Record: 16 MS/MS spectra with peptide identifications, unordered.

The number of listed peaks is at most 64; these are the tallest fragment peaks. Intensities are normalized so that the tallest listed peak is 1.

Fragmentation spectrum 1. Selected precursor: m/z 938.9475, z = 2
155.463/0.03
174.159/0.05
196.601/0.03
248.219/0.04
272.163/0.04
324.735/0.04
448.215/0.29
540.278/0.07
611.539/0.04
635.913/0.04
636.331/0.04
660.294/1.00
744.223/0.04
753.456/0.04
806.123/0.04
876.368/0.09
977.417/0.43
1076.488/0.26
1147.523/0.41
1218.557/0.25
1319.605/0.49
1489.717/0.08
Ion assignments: 448.215 y4+; 660.294 y6+ +PD; 876.368 y8+ +TD; 977.417 y9+ +T; 1076.488 y10+ +V; 1147.523 y11+ +A; 1218.557 y12+ +A; 1319.605 y13+ +T; 1489.717 y15+ +GL; 540.278 b7-H2O+; 272.163 GLT internal
Peptide: GSSGVGLTAAVTTDPDSGER - high, 90%
Modified residues: none
Precursor error: -0.3 ppm

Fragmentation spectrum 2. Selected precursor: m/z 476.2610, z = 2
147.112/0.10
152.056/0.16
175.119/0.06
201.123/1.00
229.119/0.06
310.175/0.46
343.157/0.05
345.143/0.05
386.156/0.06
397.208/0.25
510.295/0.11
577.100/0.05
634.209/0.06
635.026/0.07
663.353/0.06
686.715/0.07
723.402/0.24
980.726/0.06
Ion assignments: 147.112 y1+ +K; 310.175 y2+ +Y; 397.208 y3+ +S; 510.295 y4+ +I; 723.402 y6+ +NV; 229.119 b2+ +DL; 343.157 b3+ +N; 201.123 a2+
Peptide: DLNVISYK - very high, 99%
Modified residues: none
Precursor error: +0.2 ppm

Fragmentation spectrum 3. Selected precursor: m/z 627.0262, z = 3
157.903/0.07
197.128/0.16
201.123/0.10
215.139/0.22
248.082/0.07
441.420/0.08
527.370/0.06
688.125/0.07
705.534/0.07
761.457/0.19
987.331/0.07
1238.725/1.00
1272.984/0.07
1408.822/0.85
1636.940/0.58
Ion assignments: 1238.725 y11+; 1408.822 y13+ +GI; 761.457 y14++ +I; 1636.940 y15+ +D; 215.139 a2+
Peptide: EIDIGIPDAVGRLEILR - high, 90%
Modified residues: none
Precursor error: -0.4 ppm

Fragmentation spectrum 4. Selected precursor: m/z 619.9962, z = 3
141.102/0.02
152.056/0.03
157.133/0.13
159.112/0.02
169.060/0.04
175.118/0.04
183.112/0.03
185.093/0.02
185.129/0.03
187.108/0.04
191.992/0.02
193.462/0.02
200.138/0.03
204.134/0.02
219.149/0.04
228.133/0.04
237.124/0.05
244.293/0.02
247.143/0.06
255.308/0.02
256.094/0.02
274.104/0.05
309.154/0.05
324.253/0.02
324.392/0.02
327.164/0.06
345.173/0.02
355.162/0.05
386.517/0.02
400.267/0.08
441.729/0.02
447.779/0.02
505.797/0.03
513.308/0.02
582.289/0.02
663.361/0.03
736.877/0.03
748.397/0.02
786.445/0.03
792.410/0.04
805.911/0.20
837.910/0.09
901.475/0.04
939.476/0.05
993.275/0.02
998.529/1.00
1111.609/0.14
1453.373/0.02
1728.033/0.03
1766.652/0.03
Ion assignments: 400.267 y3+ +PRK; 786.445 y7+; 901.475 y8+ +D; 998.529 y9+ +P; 1111.609 y10+ +L; 274.104 b3+ +EGS; 169.060 b2-H2O+; 256.094 b3-H2O+; 355.162 b4-H2O+; 582.289 b6-H2O+; 159.112 SV-CO internal; 187.108 SV internal; 200.138 VQ-CO internal; 219.149 VF-CO internal; 228.133 VQ internal; 247.143 VF internal
Peptide: EGSVQVFLPDESAVPRK - high, 90%
Modified residues: none
Precursor error: +1.9 ppm

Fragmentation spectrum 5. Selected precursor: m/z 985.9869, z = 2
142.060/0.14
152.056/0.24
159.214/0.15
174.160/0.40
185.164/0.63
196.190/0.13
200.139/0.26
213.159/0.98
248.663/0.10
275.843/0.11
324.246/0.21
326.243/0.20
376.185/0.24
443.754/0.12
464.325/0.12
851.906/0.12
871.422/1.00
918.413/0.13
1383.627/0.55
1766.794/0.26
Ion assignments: 871.422 y8+; 1383.627 y12+; 213.159 b2+ +VI; 326.243 b3+ +I; 200.139 y2-H2O+; 185.164 a2+; 376.185 IFD internal
Peptide: VIIFDPDWNPQADNQAK - high, 90%
Modified residues: none
Precursor error: +3.0 ppm

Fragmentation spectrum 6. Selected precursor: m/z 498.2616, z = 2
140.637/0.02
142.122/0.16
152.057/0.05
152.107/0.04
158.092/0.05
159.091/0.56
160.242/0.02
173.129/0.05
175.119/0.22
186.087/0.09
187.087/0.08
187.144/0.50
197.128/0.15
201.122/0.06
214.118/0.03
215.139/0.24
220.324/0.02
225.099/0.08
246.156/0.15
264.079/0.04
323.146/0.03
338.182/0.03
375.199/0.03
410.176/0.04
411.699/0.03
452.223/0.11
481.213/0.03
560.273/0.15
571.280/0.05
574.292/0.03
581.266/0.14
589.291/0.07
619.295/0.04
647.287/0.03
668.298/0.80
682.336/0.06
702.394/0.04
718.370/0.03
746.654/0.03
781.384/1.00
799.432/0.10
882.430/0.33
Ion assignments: 175.119 y1+ +R; 338.182 y2+ +Y; 452.223 y3+ +N; 581.266 y4+ +E; 668.298 y5+ +S; 781.384 y6+ +L; 882.430 y7+ +T; 215.139 b2+ +LT; 158.092 y1-NH3+; 197.128 b2-H2O+; 187.144 a2+; 173.129 LS-CO internal; 201.122 LS internal
Peptide: LTLSENYR - very high, 99%
Modified residues: none
Precursor error: +0.3 ppm

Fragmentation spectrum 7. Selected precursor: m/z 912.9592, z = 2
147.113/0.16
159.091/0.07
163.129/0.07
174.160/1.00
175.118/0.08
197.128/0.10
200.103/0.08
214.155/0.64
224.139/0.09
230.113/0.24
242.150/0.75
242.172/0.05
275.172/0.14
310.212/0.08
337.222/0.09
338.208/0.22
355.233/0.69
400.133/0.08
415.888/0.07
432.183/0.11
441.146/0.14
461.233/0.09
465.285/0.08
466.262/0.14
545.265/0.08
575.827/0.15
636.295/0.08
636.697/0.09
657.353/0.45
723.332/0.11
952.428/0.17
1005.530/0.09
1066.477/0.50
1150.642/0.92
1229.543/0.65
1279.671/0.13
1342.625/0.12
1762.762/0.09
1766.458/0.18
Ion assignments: 147.113 y1+ +K; 275.172 y3+ +AG; 461.233 y5+ +GE; 723.332 y7+ +FD; 952.428 y9+ +TQ; 1066.477 y10+ +N; 1229.543 y11+ +Y; 1342.625 y12+ +L; 242.150 b2+ +QL; 355.233 b3+ +L; 224.139 b2-H2O+; 337.222 b3-H2O+; 338.208 b3-NH3+; 465.285 b4-H2O+; 466.262 b4-NH3+; 214.155 a2+; 230.113 TQ internal
Peptide: QLLQLYNTQFDGEAGK - very high, 99%
Modified residues: none
Precursor error: -0.8 ppm

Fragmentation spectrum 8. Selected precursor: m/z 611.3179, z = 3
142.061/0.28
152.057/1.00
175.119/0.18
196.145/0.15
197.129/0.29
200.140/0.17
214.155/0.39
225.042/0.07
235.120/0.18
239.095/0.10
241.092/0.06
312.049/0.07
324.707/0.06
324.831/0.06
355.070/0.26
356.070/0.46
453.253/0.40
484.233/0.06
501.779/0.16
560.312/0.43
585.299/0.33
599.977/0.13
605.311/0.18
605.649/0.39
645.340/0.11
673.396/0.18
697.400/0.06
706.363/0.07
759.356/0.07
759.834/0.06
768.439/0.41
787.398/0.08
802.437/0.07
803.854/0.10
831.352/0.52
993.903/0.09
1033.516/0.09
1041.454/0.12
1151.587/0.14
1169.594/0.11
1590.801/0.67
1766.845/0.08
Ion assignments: 175.119 y1+ +R; 560.312 y5+; 673.396 y6+ +I; 802.437 y7+ +E; 1169.594 y10+ +HTE; 585.299 y10++; 1590.801 y14+; 1151.587 y10-H2O+; 787.398 y14-NH3++; 645.340 b6-H2O+; 214.155 a2+; 605.311 precursor-H2O+++; 605.649 precursor-NH3+++
Peptide: QIGNLHHTEEISNLAR - high, 90%
Modified residues: none
Precursor error: -1.0 ppm

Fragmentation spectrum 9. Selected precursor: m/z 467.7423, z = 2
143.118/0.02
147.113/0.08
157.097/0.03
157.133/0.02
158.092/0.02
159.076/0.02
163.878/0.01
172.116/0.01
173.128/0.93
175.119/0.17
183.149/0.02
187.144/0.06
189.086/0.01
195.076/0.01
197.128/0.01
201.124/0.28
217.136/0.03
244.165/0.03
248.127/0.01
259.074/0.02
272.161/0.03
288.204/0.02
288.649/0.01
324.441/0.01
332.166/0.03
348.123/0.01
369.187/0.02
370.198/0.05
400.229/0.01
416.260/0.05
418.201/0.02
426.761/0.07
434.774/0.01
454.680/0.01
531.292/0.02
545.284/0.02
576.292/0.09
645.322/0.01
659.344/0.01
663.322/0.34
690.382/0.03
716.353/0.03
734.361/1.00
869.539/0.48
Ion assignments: 175.119 y1+ +R; 288.204 y2+ +L; 416.260 y3+ +Q; 576.292 y4+ +C[Carbamidomethyl]; 288.649 y4++; 663.322 y5+ +S; 332.166 y5++; 734.361 y6+ +A; 201.124 b2+ +SL; 272.161 b3+ +A; 158.092 y1-NH3+; 716.353 y6-H2O+; 173.128 a2+; 244.165 a3+; 159.076 AS internal
Peptide: SLASC[Carbamidomethyl]QLR - very high, 99%
Modified residues: carbamidomethylation on C5
Precursor error: -0.2 ppm

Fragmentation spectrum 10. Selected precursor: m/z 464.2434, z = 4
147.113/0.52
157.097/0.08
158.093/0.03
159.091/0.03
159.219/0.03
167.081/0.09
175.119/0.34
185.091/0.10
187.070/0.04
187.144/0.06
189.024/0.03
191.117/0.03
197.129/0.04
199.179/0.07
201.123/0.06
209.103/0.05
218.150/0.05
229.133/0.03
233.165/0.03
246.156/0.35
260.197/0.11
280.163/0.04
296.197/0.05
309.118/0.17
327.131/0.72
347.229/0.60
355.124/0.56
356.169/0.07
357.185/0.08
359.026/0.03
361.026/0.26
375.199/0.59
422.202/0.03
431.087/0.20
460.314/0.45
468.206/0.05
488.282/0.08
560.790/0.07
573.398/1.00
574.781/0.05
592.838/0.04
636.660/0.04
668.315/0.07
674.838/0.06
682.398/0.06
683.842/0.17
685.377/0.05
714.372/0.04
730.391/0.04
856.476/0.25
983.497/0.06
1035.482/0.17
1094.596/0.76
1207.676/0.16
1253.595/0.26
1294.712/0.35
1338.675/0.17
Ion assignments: 175.119 y1+ +R; 246.156 y2+ +A; 375.199 y3+ +E; 488.282 y4+ +I; 356.169 b3+ +FAH; 1253.595 b11+; 683.842 b12++ +L; 158.093 y1-NH3+; 229.133 y2-NH3+; 357.185 y3-H2O+; 1294.712 y11-H2O+; 574.781 b10-H2O++; 674.838 b12-H2O++; 191.117 a2+
Peptide: FAHGEEELRPSLIEAR - high, 90%
Modified residues: none
Precursor error: +0.7 ppm

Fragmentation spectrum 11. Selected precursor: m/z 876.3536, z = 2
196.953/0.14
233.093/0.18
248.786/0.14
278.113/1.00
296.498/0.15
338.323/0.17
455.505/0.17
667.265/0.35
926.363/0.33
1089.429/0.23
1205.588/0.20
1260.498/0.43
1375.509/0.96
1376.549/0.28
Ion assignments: 667.265 y6+; 926.363 y8+ +C[Carbamidomethyl]V; 1089.429 y9+ +Y; 1260.498 y11+ +GN; 1375.509 y12+ +D; 278.113 b2+ +YN
Peptide: YNVDGNYC[Carbamidomethyl]VTC[Carbamidomethyl]GSDK - high, 90%
Modified residues: carbamidomethylation on C8 and carbamidomethylation on C11
Precursor error: -0.0 ppm

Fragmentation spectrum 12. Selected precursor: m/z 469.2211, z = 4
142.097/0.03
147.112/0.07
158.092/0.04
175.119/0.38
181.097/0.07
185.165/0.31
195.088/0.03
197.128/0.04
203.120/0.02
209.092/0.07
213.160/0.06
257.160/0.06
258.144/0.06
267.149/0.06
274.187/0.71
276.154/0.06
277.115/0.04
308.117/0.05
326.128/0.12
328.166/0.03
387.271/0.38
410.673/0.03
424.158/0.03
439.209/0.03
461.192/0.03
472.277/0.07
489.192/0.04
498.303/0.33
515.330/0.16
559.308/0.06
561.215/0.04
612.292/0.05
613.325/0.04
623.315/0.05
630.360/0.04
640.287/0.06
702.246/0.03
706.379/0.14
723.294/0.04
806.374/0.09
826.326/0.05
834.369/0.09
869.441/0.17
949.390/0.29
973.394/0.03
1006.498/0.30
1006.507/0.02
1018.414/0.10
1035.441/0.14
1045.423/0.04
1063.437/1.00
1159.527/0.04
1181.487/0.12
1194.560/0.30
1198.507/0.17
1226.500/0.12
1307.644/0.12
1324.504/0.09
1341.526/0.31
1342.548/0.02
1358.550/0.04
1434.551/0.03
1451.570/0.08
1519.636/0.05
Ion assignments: 175.119 y1+ +R; 274.187 y2+ +V; 387.271 y3+ +L; 515.330 y4+ +Q; 630.360 y5+ +D; 158.092 y1-NH3+; 257.160 y2-NH3+; 498.303 y4-NH3+; 613.325 y5-NH3+; 209.092 b2-H2O+; 640.287 b5-H2O+; 834.369 b7-H2O+; 949.390 b8-H2O+; 1063.437 b9-H2O+; 1226.500 b10-H2O+; 1341.526 b11-H2O+; 185.165 LV-CO internal; 195.088 HG internal; 213.160 LV internal; 424.158 GHDN internal
Peptide: EPFFHGHDNYDQLVR - high, 90%
Modified residues: none
Precursor error: +0.5 ppm

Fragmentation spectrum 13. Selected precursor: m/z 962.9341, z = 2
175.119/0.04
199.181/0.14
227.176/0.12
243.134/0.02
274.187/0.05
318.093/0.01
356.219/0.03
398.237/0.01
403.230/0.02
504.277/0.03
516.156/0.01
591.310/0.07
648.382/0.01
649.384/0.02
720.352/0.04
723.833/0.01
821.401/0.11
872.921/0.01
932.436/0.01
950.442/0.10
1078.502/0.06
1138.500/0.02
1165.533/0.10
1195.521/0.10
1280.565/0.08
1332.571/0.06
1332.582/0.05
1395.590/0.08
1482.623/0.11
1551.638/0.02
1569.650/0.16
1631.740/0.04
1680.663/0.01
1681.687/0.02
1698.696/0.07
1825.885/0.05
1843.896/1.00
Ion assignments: 175.119 y1+ +R; 274.187 y2+ +V; 403.230 y3+ +E; 504.277 y4+ +T; 591.310 y5+ +S; 720.352 y6+ +E; 821.401 y7+ +T; 950.442 y8+ +E; 1078.502 y9+ +Q; 1165.533 y10+ +S; 1280.565 y11+ +D; 1395.590 y12+ +D; 1482.623 y13+ +S; 1569.650 y14+ +S; 1698.696 y15+ +E; 227.176 b2+ +LL; 356.219 b3+ +E; 932.436 y8-H2O+; 1551.638 y14-H2O+; 199.181 a2+; 243.134 LE internal; 318.093 SDD internal
Peptide: LLESSDDSQETESTEVR - very high, 99%
Modified residues: none
Precursor error: -0.5 ppm

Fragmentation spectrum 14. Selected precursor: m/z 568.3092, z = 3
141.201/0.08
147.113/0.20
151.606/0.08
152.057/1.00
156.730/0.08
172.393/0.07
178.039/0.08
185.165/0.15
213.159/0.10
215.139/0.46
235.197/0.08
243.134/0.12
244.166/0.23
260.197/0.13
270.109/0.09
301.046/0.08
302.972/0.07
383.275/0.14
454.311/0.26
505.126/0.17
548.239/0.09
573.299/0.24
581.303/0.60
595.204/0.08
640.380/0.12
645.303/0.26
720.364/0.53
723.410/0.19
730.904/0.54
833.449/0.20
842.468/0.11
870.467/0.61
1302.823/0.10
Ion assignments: 147.113 y1+ +K; 244.166 y2+ +P; 573.299 y5+ +NQS; 720.364 y6+ +F; 833.449 y7+ +L; 383.275 b3+ +RLI; 454.311 b4+ +A; 640.380 b6+ +EG; 870.467 b8+ +TE; 723.410 b7-H2O+; 842.468 a8+
Peptide: RLIAEGTELFNQSPK - very high, 99%
Modified residues: none
Precursor error: +0.5 ppm

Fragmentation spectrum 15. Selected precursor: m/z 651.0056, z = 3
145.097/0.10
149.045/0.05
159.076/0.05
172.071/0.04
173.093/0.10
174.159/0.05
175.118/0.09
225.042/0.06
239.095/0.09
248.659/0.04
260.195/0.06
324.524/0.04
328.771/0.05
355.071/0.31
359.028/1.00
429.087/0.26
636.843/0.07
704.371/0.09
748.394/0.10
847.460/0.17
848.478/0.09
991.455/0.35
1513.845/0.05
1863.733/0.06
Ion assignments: 260.195 y2+ +LK; 704.371 y6+; 991.455 y9+ +GDD; 748.394 b6+; 847.460 b7+ +V
Peptide: YREVISVLGDDSEEVLK - high, 90%
Modified residues: none
Precursor error: +0.2 ppm

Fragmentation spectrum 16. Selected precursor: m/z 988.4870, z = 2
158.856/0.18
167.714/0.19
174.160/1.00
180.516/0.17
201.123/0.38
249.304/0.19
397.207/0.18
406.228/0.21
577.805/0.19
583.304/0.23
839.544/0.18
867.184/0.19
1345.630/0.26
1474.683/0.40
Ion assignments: 397.207 y3+ +YSK; 583.304 y5+ +SV; 1345.630 y11+; 1474.683 y12+ +E; 201.123 b2+ +SI
Peptide: SITTVEWENSFVSVYSK - high, 90%
Modified residues: none
Precursor error: +1.0 ppm

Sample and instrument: Sampled organism(s): Caenorhabditis elegans. Whole-worm lysate pulldown with biotinylated modified RNA baits; TCEP reduction, iodoacetamide alkylation, Lys-C/trypsin digestion, C18 desalting; nano RP-LC (50 cm EASY-Spray C18, 4 h gradient) on Q Exactive, DDA top-15 HCD; MaxQuant, iBAQ. The digesting enzyme was trypsin. Which instrument? Q Exactive. The software merged each recognised isotope cluster into one peak at charge 1.